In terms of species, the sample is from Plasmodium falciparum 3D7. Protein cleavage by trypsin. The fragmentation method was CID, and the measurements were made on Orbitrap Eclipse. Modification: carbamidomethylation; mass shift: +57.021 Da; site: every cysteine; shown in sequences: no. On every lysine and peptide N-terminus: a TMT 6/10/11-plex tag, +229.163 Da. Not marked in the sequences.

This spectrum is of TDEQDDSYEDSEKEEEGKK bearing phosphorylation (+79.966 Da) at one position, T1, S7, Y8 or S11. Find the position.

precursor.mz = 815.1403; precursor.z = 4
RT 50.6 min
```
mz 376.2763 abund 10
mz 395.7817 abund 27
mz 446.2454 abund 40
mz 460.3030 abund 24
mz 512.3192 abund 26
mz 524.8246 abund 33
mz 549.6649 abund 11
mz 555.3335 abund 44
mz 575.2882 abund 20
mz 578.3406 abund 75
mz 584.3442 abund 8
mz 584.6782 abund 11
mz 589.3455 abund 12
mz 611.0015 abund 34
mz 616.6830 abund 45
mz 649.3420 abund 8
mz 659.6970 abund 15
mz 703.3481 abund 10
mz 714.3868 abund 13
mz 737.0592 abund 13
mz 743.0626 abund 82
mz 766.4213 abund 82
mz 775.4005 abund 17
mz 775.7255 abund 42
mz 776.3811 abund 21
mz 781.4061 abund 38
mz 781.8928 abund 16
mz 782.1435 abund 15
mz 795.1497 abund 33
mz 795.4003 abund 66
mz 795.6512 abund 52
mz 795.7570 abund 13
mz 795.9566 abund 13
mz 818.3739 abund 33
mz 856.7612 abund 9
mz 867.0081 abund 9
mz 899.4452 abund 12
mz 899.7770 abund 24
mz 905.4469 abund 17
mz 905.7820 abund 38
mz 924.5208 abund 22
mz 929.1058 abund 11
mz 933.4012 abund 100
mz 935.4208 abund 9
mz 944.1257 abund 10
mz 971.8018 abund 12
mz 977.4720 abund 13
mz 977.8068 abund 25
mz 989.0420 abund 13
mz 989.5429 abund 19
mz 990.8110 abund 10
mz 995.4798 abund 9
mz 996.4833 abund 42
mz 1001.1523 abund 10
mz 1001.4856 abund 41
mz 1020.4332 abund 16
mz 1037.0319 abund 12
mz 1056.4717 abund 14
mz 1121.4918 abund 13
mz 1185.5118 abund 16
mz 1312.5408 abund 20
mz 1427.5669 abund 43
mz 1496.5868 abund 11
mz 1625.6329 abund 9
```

y9^3 at 611.0015, b9 at 1312.5408 and b10 at 1427.5669: consistent with S11, not with Y8. The evidence from y9^3 at 611.0015, b9 at 1312.5408 and b10 at 1427.5669 fits S11 and not S7. A modification at S11 accounts for y13^3 at 775.7255, b6 at 933.4012 and b10 at 1427.5669, whereas one at T1 does not. Site: S11. Peptide: TDEQDDSYEDS[+79.9663]EKEEEGKK.

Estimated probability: 0.99
Labelled peaks: y1 +K = 376.2763, y3^2 +GK = 395.7817, y4^2 +E = 460.3030, y5^2 +E = 524.8246, y6^2 +E = 589.3455, y7^3 +K = 512.3192, y8^3 +E = 555.3335, y9^3 +S[+79.9663] = 611.0015, y10^3 +D = 649.3420, y13^3 +SYE = 775.7255, b2 +TD = 446.2454, b3 +E = 575.2882, b4 +Q = 703.3481, b5 +D = 818.3739, b6 +D = 933.4012, b7 +S = 1020.4332, b9 +YE = 1312.5408, b10 +D = 1427.5669, y9-H3PO4^2 = 867.0081, y10-H3PO4^2 = 924.5208, y11-H3PO4^2 = 989.0420, b11-H3PO4 = 1496.5868, b12-H3PO4 = 1625.6329, b14-H3PO4^2 = 1056.4717, b16-H3PO4^2 = 1185.5118, y11-H3PO4^2 isotope = 989.5429